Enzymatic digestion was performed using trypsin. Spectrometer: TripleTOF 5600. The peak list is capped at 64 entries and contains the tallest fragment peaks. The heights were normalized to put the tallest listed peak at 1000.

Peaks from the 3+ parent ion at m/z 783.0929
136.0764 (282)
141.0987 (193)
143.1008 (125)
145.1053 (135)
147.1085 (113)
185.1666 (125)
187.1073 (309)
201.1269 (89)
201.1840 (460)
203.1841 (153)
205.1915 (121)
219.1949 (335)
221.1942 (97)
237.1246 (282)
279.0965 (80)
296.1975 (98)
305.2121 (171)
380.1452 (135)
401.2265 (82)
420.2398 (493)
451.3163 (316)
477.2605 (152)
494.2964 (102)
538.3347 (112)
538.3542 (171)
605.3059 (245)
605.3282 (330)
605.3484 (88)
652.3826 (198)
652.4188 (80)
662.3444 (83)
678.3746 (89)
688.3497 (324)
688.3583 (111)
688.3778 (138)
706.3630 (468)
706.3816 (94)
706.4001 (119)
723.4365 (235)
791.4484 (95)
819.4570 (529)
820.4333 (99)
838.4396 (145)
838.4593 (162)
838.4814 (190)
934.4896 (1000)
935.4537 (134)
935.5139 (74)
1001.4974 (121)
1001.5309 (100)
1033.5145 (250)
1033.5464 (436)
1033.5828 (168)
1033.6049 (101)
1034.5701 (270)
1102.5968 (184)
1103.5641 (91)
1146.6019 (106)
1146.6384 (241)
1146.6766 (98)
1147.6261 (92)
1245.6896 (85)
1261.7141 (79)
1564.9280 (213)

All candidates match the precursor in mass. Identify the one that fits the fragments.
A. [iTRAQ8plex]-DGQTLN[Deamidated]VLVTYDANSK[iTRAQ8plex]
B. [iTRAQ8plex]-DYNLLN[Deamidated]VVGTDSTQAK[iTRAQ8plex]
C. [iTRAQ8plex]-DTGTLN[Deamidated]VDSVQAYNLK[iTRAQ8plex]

Answer: A
Ion types: b and y; matched: 15 for A, 4 for B and 2 for C.

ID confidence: 0.98
Assignments: b6 934.4896; b5 819.4570; b1 420.2398; b4 706.3630; b7 1033.5464; b3 605.3282; y1 451.3163; immonium Y 136.0764; b8 1146.6384; y4 723.4365; y3 652.3826; y2 538.3542; intact tag 305.2121; y5 838.4593; b2 477.2605; internal TYD 380.1452; y4-NH3 706.4001; b4-H2O 688.3583; y6 1001.5309; y5-H2O 820.4333; a4 678.3746; b9 1245.6896; internal YD 279.0965